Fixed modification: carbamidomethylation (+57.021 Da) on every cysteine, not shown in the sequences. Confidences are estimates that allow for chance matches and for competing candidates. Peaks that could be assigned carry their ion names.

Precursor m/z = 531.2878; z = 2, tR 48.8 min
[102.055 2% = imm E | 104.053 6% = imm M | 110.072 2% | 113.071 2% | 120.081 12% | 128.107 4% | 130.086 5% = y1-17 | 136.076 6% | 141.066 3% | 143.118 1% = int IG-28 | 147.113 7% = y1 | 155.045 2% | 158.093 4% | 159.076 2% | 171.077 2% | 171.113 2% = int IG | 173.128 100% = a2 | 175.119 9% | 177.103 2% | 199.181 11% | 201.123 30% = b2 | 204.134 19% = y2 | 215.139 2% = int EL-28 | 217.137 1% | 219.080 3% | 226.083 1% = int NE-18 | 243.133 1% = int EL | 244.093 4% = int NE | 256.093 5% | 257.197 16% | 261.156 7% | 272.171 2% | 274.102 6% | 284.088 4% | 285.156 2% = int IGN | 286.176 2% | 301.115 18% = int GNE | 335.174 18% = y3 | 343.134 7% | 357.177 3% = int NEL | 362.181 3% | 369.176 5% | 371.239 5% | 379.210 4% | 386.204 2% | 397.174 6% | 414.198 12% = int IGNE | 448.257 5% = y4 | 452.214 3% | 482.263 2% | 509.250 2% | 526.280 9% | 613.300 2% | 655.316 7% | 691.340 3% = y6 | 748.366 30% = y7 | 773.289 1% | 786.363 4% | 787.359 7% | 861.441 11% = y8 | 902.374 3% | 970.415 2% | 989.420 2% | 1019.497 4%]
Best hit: SLIGNELMGK
Confidence: 99%
Lower-ranked matches: none
Modified residues: none; Chemical formula: C45H80N12O15S; Monoisotopic mass: 1060.5587 Da; Bond coverage: 7 of 9; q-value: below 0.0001; Precursor neutral mass: 1060.561 Da

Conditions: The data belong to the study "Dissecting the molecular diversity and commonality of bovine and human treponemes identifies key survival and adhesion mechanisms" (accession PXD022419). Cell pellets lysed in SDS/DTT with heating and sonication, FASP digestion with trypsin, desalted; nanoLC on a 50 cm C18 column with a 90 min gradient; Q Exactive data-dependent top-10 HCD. Sample conditions: material: cell pellet. Protease used: trypsin. The data come from Q Exactive.